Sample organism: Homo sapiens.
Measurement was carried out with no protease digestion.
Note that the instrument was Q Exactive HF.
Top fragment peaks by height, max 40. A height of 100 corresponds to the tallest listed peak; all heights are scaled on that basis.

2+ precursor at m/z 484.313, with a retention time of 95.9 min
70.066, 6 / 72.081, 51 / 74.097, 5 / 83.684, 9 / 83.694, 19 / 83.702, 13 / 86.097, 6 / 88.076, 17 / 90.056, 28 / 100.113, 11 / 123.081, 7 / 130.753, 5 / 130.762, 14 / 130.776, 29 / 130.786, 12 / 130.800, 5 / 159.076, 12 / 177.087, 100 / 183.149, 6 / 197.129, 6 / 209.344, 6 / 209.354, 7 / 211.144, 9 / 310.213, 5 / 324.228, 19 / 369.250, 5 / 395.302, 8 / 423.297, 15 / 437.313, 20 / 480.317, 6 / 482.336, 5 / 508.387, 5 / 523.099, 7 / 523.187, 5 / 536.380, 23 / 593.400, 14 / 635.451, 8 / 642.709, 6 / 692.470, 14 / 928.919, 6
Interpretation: VPLLIVGVSA
Certainty: very high
Modified residues: none
Elemental formula: C46H82N10O12
Cleavages seen: 8 of 9
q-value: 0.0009
From protein: Adhesion G protein-coupled receptor E5 (ADGRE5, P48960)
Position in protein: 662-671
Measured neutral mass: 966.611 Da
Order not shown by the fragments: V1-P2
Fragment ions: 177.087 is y2; 72.081 is immonium V; 90.056 is y1; 536.380 is b5; 437.313 is int PLLI; 324.228 is int PLL; 423.297 is b4; 593.400 is int PLLIVG; 692.470 is b7; 159.076 is y2-H2O; 211.144 is int PL; 635.451 is b6; 395.302 is a4; 86.097 is immonium L/I; 197.129 is b2; 70.066 is immonium P; 183.149 is int PL-CO; 508.387 is a5; 310.213 is b3; 369.250 is int IVGV